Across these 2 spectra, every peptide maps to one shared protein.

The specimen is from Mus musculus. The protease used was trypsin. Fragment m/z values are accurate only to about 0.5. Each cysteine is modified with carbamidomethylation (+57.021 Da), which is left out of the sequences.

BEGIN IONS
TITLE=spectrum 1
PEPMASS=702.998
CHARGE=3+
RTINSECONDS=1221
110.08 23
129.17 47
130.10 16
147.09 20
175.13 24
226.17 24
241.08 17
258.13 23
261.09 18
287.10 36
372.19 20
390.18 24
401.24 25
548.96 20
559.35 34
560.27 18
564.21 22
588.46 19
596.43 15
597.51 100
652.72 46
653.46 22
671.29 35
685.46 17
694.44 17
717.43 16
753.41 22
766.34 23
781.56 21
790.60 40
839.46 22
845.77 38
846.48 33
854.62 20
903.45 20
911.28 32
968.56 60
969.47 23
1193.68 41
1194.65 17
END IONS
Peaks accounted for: 110.08 = Imm-H, 175.13 = y1+, 287.10 = b3+, 372.19 = a4+, 401.24 = y3+, 548.96 = y11++, 559.35 = y5+, 588.46 = y12-H2O++, 597.51 = y12++, 753.41 = y7+, 766.34 = b15-NH3++ or b15-H2O++, 781.56 = y15-H2O++, 790.60 = y15++, 854.62 = y16++, 911.28 = y17++, 1193.68 = y12+, 1194.65 = y12+ isotope
Best candidate: GDNLQEEQPKGSAGHGTPER (almost certain, 99%)

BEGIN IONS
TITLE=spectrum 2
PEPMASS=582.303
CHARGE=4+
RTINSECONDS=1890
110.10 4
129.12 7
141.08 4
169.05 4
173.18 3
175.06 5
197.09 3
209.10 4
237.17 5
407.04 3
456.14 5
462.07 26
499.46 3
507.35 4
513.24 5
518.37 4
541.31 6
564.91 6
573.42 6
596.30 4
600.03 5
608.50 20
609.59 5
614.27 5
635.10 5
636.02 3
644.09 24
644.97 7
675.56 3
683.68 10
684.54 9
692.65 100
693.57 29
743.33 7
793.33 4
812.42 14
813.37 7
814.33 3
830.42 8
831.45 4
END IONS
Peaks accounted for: 175.06 = y1+, 209.10 = a2+, 237.17 = b2+, 462.07 = y13+++, 499.46 = y4+, 513.24 = b4+, 564.91 = y10++, 596.30 = b5-H2O+, 608.50 = y11++, 614.27 = b5+, 644.09 = y12++, 683.68 = y13-H2O++ or y13-NH3++, 692.65 = y13++, 743.33 = b6+, 812.42 = b7-H2O+, 813.37 = b7-H2O+ isotope, 830.42 = b7+, 831.45 = b7+ isotope
Best candidate: HVFETESLPASNQSSGRKPVR (almost certain, 99%)

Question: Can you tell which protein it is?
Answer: Xin actin-binding repeat-containing protein 1 (Xirp1, O70373).

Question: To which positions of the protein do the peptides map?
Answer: HVFETESLPASNQSSGRKPVR (665-685), GDNLQEEQPKGSAGHGTPER (751-770).

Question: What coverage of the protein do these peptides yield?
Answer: Coverage by residue: 41 of 1129 (4%).